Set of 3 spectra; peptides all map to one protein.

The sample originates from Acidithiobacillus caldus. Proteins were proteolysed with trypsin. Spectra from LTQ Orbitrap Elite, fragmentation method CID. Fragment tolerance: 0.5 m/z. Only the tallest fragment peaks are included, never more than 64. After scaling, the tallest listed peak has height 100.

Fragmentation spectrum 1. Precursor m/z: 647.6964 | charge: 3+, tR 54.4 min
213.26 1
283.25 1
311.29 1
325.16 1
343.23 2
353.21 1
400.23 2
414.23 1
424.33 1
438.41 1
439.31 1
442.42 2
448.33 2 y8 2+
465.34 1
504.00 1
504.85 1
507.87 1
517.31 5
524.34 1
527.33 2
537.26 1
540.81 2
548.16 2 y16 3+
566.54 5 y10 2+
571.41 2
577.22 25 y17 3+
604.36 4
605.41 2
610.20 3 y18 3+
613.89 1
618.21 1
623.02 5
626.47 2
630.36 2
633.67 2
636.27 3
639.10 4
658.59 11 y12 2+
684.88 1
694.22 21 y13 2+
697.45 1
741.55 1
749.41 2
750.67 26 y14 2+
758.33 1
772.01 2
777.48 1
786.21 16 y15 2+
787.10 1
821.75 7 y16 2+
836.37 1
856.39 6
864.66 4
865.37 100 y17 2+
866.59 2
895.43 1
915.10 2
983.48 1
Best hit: LVSAALAALVHHTQEPARG - 0.99

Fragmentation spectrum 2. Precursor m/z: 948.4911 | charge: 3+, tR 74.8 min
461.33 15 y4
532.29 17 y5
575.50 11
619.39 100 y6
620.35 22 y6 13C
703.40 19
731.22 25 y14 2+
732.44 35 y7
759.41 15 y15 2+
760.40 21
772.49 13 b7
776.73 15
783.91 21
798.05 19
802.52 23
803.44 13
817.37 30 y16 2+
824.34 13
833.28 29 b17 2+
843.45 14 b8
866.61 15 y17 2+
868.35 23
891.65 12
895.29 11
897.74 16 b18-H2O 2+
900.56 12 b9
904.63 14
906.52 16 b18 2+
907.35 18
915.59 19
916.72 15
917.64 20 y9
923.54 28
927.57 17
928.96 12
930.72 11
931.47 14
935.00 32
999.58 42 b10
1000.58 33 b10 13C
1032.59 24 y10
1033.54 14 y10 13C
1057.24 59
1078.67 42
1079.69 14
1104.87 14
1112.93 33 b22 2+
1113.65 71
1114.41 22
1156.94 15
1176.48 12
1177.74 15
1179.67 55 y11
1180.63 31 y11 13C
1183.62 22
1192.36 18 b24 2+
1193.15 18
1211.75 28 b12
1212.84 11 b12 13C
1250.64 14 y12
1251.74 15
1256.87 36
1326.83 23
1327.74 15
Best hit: MADRGQIAGVLVDGPLAFDNAISAQSAR - 0.99

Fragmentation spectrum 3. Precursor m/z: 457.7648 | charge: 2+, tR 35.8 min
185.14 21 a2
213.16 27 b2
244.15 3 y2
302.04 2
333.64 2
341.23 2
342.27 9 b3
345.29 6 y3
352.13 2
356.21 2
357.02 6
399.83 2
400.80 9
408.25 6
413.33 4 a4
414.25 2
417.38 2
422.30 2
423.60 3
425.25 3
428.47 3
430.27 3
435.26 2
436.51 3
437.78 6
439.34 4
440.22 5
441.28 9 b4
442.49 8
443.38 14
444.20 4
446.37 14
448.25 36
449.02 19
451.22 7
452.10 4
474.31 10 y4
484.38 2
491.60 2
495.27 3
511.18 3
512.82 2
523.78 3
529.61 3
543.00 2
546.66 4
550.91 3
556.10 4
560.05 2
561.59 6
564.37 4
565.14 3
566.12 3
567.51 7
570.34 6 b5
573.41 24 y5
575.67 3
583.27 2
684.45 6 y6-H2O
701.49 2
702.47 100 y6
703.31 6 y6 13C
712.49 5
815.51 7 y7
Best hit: VLEVETPK - 0.99

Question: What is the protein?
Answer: Phosphate acetyltransferase (BAE27_13435, A0A1E7YSK6).

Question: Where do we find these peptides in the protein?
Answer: VLEVETPK (167-174), MADRGQIAGVLVDGPLAFDNAISAQSAR (200-227), LVSAALAALVHHTQEPARG (289-307).

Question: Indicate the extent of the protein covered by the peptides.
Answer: 55 of 307 residues covered (18%).